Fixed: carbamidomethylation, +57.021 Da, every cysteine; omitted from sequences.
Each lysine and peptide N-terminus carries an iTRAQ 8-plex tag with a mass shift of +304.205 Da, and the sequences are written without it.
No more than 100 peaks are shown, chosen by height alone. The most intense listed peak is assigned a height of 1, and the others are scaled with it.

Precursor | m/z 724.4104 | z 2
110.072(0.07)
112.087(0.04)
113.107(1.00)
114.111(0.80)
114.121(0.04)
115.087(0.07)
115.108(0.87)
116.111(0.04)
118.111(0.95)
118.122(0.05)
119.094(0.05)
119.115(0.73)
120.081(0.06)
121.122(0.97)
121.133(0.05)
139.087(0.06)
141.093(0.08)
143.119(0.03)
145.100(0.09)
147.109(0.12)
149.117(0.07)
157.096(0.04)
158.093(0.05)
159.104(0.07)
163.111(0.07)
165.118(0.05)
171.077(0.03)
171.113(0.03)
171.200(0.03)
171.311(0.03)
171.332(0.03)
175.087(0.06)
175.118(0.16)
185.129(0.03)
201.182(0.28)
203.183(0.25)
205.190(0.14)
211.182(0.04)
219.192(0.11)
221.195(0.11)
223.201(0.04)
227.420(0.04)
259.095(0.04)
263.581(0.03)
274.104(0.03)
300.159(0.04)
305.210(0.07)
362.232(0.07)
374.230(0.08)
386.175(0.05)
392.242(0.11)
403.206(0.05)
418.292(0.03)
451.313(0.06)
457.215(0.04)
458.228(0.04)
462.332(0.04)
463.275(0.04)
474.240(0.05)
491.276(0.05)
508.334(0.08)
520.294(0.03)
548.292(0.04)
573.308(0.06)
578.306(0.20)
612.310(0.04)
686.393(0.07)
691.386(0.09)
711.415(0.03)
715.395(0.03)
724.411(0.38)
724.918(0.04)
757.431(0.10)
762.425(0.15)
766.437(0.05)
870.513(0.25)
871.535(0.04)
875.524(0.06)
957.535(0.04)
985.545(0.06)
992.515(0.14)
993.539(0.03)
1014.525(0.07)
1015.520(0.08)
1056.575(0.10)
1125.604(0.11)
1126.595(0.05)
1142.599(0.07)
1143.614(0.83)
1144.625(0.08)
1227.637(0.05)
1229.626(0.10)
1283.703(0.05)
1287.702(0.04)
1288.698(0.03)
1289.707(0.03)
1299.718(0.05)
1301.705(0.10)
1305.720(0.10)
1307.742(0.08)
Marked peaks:
ion	m/z
reporter	113.11
reporter	121.12
reporter	118.11
reporter	115.11
reporter	114.11
reporter	119.12
p(2+)	724.41
y9	870.51
b3	578.31
y1	175.12
b5	762.43
b1	392.24
y11	1056.58
y8	757.43
b4	691.39
intact tag	305.21
y7	686.39
b6	875.52
y10	985.55
y6	573.31
reporter	118.12
y5	474.24
y1-NH3	158.09
y4	403.21
y4-NH3	386.18
y5-NH3	457.22
reporter	116.11
b2	463.28
reporter	114.12
p(2+) M+1	724.92
Imm-R-NH3	112.09
p-H2O(2+)	715.40
Proposed peptide: SADIALVAGGNR
Est. probability: 99%
Also possible: none in contention
Molecular formula: C54[13C]7H106N19[15N]O20
Monoisotopic mass: 1446.8097 Da
Mass error: -2.4 ppm
Explained intensity: 60%
Bond coverage: 9 of 11
Observed mass: 1446.806 Da

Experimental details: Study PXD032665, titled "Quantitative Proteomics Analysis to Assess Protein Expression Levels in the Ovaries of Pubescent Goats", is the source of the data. The biological source of the sample is Capra hircus. Recorded for this sample: strain: Anhui white goat; material: ovary; itraq mix: prepubertal and pubertal ovaries. Proteins were proteolysed with trypsin. Spectra were acquired on Q Exactive HF.